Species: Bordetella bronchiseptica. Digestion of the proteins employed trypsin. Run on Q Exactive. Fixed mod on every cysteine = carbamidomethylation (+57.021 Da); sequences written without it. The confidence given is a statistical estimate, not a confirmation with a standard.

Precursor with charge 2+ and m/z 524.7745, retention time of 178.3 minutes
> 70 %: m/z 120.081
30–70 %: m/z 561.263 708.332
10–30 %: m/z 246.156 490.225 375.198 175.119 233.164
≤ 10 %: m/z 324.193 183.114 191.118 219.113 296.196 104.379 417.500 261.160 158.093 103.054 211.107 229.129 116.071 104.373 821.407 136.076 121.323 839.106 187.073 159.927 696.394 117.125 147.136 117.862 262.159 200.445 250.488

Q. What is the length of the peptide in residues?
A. 9 residues.

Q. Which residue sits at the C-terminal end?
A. R (arginine).

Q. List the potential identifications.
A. QVLFADEAR
Confidence: firm, 99%
Alternative assignments: -

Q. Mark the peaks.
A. {"y1+": 175.12, "y2+": 246.16, "y3+": 375.20, "y4+": 490.23, "y5+": 561.26, "y6+": 708.33, "y1-NH3+": 158.09, "y2-NH3+": 229.13, "b2-NH3+": 211.11, "b3-NH3+": 324.19, "int. AD": 187.07, "int. FA-CO": 191.12, "int. FA": 219.11, "int. LF-CO": 233.16, "int. LF": 261.16, "imm F": 120.08}

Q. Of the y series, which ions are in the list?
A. y1, y2, y3, y4, y5 and y6.

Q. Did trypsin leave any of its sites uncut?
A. No, none.